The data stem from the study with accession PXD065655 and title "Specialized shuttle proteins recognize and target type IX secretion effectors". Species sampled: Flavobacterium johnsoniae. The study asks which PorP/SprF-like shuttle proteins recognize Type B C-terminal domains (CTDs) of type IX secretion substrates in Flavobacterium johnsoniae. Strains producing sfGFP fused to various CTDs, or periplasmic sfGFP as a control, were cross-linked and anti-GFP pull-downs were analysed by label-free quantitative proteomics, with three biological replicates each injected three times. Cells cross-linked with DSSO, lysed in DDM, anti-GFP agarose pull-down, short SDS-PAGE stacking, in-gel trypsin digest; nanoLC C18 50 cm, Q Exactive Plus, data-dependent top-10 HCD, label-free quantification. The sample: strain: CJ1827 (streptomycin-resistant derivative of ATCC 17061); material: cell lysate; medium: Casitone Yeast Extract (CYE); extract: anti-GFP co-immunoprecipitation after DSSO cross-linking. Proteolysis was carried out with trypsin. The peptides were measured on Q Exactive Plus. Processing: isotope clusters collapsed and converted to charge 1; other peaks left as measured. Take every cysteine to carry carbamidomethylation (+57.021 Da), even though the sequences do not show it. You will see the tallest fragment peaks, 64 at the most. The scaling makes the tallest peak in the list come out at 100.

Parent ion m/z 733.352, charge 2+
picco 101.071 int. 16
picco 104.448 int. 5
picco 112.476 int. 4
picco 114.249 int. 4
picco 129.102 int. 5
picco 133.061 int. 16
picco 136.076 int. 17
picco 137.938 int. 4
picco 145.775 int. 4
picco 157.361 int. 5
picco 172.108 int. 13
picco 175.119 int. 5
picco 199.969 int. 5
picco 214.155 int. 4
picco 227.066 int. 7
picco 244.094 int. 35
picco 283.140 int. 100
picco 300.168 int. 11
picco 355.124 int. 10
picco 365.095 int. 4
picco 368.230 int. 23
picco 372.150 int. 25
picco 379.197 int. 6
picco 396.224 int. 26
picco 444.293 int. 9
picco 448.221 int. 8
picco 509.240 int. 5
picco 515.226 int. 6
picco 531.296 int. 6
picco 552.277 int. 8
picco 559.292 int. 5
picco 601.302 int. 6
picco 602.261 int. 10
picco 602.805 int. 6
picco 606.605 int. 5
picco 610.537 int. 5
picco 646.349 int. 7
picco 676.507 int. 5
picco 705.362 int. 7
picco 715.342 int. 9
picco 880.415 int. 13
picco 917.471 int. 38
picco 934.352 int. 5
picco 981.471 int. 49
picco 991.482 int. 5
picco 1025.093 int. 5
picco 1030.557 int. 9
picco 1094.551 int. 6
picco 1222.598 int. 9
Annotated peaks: {"immonium Q": 101.071, "y1": 175.119, "b2-NH3": 227.066, "b2": 244.094, "b3-NH3": 355.124, "b3": 372.150, "y4": 444.293, "y11-H2O²⁺": 602.805, "y6": 646.349, "y8": 880.415, "y9-CH4SO": 917.471, "y9": 981.471, "y10-CH4SO": 1030.557, "y10": 1094.551, "y11": 1222.598}
Ranked matches:
* DQQITSM[Oxidation]SDGVIR [confident, 99%]
Formula: C58H100N18O24S; Calculated monoisotopic mass: 1464.6879 Da; Share of listed intensity explained: 41%; Bond coverage: 7 of 12; Measured neutral mass: 1464.689 Da; Residues whose order the peaks leave open: D1-Q2, S6-M7, S8-D9, G10-I12